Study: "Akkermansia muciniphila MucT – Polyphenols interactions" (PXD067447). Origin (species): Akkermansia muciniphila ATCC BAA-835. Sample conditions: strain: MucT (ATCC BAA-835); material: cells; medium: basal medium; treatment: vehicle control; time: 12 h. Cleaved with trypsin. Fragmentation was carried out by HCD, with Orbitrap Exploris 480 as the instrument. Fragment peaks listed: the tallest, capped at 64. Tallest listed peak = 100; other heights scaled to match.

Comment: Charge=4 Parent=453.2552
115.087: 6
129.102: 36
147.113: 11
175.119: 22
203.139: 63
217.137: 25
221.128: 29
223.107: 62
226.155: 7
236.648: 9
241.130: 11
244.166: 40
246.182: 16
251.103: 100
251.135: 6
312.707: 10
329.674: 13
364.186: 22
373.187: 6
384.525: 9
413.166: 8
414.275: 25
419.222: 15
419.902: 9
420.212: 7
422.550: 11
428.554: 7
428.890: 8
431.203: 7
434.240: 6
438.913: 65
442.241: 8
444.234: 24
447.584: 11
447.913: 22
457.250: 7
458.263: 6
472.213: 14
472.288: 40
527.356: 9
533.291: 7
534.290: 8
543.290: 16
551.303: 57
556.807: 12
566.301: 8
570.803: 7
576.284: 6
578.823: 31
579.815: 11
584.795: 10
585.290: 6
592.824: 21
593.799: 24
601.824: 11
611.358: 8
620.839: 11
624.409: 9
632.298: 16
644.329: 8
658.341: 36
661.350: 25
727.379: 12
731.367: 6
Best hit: ERGEWKKGQSPLGLPK - 90%
Calculated mass: 1808.9897 Da
Precursor mass error: +1.1 ppm
Intensity explained: 19%
Backbone bonds with an ion: 7 of 15
Protein match: Small basic protein (Amuc_0243, B2UMD7)
Residues: 31-46
Neutral mass: 1808.992 Da
Order not fixed by the main ion series: E1-E4, W5-S10
Annotation: 244.166 [y2] | 129.102 [y1-H2O] | 414.275 [y4] | 593.799 [b10++] | 472.213 [b4] | 727.379 [b13++] | 147.113 [y1] | 312.707 [y6++] | 584.795 [b10-H2O++] | 624.409 [y6] | 527.356 [y5] | 428.890 [b11+++ isotope] | 428.554 [b11+++] | 226.155 [y2-H2O] | 585.290 [b10-NH3++]
Apparently also in the isolation window: TRWMGVRPTVR, charge 3, m/z 453.59; its peaks: 175.119 [y1] | 444.234 [b3] | 472.288 [y4] | 632.298 [b5] | 731.367 [b6]